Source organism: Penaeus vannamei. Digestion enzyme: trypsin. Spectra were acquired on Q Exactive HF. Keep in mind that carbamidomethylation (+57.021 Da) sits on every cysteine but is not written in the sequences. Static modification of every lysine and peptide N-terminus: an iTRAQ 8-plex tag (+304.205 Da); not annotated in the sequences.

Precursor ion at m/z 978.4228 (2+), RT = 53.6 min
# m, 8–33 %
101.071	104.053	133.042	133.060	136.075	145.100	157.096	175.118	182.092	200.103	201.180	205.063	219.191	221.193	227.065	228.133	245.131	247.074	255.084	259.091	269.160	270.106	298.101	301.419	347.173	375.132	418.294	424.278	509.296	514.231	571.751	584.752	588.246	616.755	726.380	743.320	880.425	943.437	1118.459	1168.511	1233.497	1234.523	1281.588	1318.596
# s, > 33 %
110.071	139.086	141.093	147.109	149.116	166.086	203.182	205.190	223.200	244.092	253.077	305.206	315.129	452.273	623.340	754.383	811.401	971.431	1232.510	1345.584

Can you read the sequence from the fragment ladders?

The precursor appears at m/z 978.4228 with charge 2+; its neutral mass is 1954.831 Da.

From the N-terminus, the b series, with one proton (1.007) as its origin:
b1 452.273: +451.266 = F with the terminal +304.21
b2 509.296: +57.023 = G
b3 623.340: +114.044 = N
b4 754.383: +131.043 = M
b5 811.401: +57.018 = G
b6 971.431: +160.030 = C(+57.02)
b7 1118.459: +147.028 = M(+15.99)
b? 1232.510: +114.051 = a mass that would fit N, or G + G
b? 1345.584: +113.074 = L/I
Spacing between the final b ion and MH+ minus water: 592.24 = an unassigned stretch

Together the steps give FGNMGCM[Oxidation]{114.051}L{592.24}, with each open stretch written as its mass. Any L could be I.

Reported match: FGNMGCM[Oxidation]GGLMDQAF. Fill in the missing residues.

Gap 114.051 -> GG (114.043)
Gap 592.24 -> MDQAF (592.232)
Calculated mass 1954.835 Da; observed 1954.831 Da.

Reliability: very strong
Fragment annotation:
y1: 166.086
b1: 452.273
b2: 509.296
b3: 623.340
b4: 754.383
b5: 811.401
b6: 971.431
b7: 1118.459
b9: 1232.510
b10: 1345.584
b9-CH4SO: 1168.511
b10-CH4SO: 1281.588
a1: 424.278
a4: 726.380
a6: 943.437
int(GGL): 228.133
int(DQA): 315.129
int(MDQ): 375.132
imm. Q: 101.071
imm. M: 104.053
imm. C(cam): 133.042